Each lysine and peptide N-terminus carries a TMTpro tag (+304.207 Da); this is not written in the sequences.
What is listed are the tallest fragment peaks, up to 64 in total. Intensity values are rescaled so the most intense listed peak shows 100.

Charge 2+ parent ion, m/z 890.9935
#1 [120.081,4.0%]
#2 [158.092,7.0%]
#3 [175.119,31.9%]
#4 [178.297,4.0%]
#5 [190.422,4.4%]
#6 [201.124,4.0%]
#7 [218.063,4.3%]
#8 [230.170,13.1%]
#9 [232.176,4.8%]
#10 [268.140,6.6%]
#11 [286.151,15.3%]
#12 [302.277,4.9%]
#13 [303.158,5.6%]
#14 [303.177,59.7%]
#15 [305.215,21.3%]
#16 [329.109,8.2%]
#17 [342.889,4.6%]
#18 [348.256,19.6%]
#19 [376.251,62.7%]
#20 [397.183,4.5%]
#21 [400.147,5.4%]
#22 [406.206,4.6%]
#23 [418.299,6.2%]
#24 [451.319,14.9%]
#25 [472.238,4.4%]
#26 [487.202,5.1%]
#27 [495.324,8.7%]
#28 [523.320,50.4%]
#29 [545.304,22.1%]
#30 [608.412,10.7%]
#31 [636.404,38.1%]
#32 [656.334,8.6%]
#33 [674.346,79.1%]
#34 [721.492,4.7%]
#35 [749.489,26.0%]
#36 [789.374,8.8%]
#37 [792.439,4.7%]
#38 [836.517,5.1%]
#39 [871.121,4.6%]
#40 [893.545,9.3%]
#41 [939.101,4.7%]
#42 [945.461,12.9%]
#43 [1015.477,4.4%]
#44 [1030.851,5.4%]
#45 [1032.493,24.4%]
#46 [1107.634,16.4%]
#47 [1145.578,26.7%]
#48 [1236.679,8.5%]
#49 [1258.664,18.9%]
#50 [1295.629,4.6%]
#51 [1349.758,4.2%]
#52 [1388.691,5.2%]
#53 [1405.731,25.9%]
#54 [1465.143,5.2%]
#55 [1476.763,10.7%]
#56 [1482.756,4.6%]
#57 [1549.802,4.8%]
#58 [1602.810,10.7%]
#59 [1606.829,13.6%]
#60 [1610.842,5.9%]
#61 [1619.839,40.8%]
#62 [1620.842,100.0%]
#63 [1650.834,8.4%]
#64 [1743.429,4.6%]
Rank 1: AFLLSGVDELEQR (prob. 0.99)
PTMs: only the fixed ones
Elemental formula: C73[13C]7H130N18[15N]2O25
Share of listed intensity explained: 66%
Bonds covered: 12 of 12
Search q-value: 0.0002
Organism: Mus musculus
Stretches of unproven order: none
Annotated peaks:
175.119	y1
303.177	y2
545.304	y4
674.346	y5
789.374	y6
945.461	y8
1032.493	y9
1145.578	y10
1258.664	y11
1405.731	y12
376.251	b1
523.320	b2
636.404	b3
749.489	b4
836.517	b5
893.545	b6
1107.634	b8
1236.679	b9
1349.758	b10
158.092	y1-17
286.151	y2-17
656.334	y5-18
1015.477	y9-17
348.256	a1
495.324	a2
608.412	a3
721.492	a4
201.124	int(LS)
487.202	int(DELE)
120.081	immonium F
305.215	whole tag

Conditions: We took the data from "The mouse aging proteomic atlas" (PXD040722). The sample was taken from Mus musculus. Conditions of this sample: strain: C57BL/6J; genotype: wild type; mixed in run: ages 6, 15, 24 and 30 months. Cleavage enzyme: trypsin. Acquisition instrument: Orbitrap Fusion Lumos.